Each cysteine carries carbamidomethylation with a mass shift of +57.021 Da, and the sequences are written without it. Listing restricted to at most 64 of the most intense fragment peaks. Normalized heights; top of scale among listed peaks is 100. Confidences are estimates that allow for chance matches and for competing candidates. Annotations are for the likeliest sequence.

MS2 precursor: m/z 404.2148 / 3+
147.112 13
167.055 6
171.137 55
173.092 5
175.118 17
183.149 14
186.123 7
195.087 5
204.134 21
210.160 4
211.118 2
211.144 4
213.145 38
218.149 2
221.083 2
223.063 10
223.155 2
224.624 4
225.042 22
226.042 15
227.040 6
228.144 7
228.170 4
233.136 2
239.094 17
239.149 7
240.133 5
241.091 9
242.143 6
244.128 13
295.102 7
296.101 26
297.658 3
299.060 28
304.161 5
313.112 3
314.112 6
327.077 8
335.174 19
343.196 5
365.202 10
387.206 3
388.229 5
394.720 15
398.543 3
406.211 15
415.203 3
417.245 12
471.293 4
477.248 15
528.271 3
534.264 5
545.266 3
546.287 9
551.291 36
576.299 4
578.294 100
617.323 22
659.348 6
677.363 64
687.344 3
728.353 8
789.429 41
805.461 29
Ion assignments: {"y1 +R": 175.12, "y2 +Q[+0.9840]": 304.16, "y3 +L": 417.25, "y4 +E": 546.29, "y5 +A": 617.32, "b2 +AR": 228.14, "b3 +H": 365.20, "b5 2+ +TQ": 297.66, "y4-H2O": 528.27, "y6-NH3": 728.35, "y7-NH3 2+": 415.20, "b2-NH3": 211.12, "b4-H2O 2+": 224.62, "b5-H2O": 576.30}
Proposed peptides:
* ARHTQAELQ[+0.9840]R, 0.90
Modified residues: deamidation on Q9
Elemental formula: C49H83N19O17
Calculated monoisotopic mass: 1209.6214 Da
Mass error: +0.9 ppm
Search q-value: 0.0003

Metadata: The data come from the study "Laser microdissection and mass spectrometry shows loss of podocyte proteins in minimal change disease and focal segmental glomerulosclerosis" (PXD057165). In terms of species, the sample is from Homo sapiens. Conditions of this sample: material: kidney glomeruli (laser-microdissected, FFPE biopsy); clinical group: membranous nephropathy. Cleaved with trypsin. The peptides were measured on Q Exactive.